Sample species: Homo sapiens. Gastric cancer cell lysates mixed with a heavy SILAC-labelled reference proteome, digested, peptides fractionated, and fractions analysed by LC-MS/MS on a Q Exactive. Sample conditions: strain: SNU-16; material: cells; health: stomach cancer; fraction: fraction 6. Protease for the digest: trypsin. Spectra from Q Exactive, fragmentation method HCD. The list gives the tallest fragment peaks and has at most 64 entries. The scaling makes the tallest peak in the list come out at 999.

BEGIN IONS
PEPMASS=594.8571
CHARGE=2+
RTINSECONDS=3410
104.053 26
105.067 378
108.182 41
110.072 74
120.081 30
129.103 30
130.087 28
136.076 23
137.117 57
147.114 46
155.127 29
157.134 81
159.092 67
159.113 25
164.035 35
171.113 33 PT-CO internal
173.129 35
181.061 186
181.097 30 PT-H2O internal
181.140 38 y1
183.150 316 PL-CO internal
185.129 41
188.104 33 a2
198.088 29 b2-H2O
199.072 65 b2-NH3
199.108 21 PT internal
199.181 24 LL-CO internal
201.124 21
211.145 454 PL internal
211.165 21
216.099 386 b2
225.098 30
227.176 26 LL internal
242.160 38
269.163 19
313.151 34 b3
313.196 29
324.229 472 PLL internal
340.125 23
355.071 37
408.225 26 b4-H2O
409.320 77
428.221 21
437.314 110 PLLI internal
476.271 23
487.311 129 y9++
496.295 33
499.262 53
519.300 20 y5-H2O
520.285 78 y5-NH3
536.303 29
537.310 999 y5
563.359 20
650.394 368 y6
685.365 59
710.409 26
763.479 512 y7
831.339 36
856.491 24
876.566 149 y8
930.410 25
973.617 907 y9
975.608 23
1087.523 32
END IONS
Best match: SQPLLIPTTGR[+6.0201] - 99%
Precursor mass error: +2.3 ppm
Intensity explained: 73%
Bonds covered: 6 of 10
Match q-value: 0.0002
Species: Homo sapiens
Order not shown by the fragments: S1-Q2, P7-G10